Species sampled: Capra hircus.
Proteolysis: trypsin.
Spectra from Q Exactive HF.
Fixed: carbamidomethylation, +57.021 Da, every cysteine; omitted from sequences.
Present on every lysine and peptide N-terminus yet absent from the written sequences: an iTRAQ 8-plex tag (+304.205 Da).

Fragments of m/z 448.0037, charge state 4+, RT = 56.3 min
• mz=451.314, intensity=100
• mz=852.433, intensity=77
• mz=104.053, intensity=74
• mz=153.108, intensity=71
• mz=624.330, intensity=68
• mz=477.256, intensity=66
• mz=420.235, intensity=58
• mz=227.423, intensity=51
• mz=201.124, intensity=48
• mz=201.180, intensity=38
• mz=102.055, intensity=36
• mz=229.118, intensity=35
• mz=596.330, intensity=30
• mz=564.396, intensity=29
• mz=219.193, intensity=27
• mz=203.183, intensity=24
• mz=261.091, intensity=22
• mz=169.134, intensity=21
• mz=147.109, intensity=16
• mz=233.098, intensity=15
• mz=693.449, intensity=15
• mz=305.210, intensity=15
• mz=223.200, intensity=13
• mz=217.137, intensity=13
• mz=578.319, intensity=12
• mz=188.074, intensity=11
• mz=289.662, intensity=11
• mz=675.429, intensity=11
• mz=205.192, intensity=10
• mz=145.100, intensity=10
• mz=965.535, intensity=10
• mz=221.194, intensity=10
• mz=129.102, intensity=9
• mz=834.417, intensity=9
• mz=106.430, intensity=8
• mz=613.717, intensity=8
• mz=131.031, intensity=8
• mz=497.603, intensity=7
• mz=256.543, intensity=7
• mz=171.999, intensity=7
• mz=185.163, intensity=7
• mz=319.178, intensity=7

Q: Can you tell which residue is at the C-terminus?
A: Lysine [K].

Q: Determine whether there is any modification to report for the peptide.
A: No, nothing to report.

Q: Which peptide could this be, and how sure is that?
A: DGFIDLMELK
How sure: 99%

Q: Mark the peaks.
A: 451.314: y1 | 852.433: b5 | 104.053: Imm-M | 624.330: b3 | 477.256: b2 | 420.235: b1 | 201.124: internal ID-28 | 102.055: Imm-E | 229.118: internal ID | 596.330: a3 | 564.396: y2 | 693.449: y3 | 305.210: whole tag | 675.429: y3-18 | 834.417: b5-18

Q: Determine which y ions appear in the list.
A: y1, y2 and y3.

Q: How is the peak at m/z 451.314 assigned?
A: At m/z 451.314: y1, corresponding to the last residue (K), charge 1+.

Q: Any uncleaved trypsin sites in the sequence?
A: There are none.

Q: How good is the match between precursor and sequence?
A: -5.3 ppm, based on a calculated m/z of 448.0061.